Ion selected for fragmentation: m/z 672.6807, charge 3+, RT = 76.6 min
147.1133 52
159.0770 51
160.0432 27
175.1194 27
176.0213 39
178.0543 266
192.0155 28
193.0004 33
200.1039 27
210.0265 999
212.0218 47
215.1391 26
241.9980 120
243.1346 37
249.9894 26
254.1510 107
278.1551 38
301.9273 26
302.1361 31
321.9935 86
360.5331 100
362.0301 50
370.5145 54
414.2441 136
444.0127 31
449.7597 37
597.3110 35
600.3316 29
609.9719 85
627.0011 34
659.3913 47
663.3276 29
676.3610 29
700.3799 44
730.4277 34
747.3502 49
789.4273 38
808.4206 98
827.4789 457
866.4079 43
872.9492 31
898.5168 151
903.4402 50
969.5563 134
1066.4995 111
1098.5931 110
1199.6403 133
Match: GTLEDTSLTEAAPAGADIKR
Estimated confidence: 0.99
PTMs: none | Formula: C84H142N24O33 | Theoretical neutral mass: 2015.0171 Da | Precursor mass error: +1.6 ppm | Intensity explained: 39% | Bond coverage: 12 of 19 | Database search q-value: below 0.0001 | Measured neutral mass: 2015.020 Da | Residues the ladder does not order: G1-T2, D5-T6, S7-L8, G15-K19
Interpreted peaks:
147.1133 52 unassigned
159.0770 51 b(2)
160.0432 27 unassigned
175.1194 27 y(1)
176.0213 39 unassigned
178.0543 266 unassigned
192.0155 28 unassigned
193.0004 33 unassigned
200.1039 27 internal AGA
210.0265 999 unassigned
212.0218 47 unassigned
215.1391 26 unassigned
241.9980 120 unassigned
243.1346 37 unassigned
249.9894 26 unassigned
254.1510 107 b(3)-18
278.1551 38 unassigned
301.9273 26 unassigned
302.1361 31 internal TEA
321.9935 86 unassigned
360.5331 100 unassigned
362.0301 50 unassigned
370.5145 54 unassigned
414.2441 136 y(8)(2+)
444.0127 31 unassigned
449.7597 37 y(9)(2+)
597.3110 35 unassigned
600.3316 29 y(12)(2+)
609.9719 85 unassigned
627.0011 34 unassigned
659.3913 47 y(6)
663.3276 29 unassigned
676.3610 29 unassigned
700.3799 44 y(14)(2+)
730.4277 34 y(7)
747.3502 49 unassigned
789.4273 38 unassigned
808.4206 98 y(16)(2+)
827.4789 457 y(8)
866.4079 43 unassigned
872.9492 31 y(17)(2+)
898.5168 151 y(9)
903.4402 50 unassigned
969.5563 134 y(10)
1066.4995 111 unassigned
1098.5931 110 y(11)
1199.6403 133 y(12)

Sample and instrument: Cleaved with trypsin. MS/MS acquired on Q Exactive.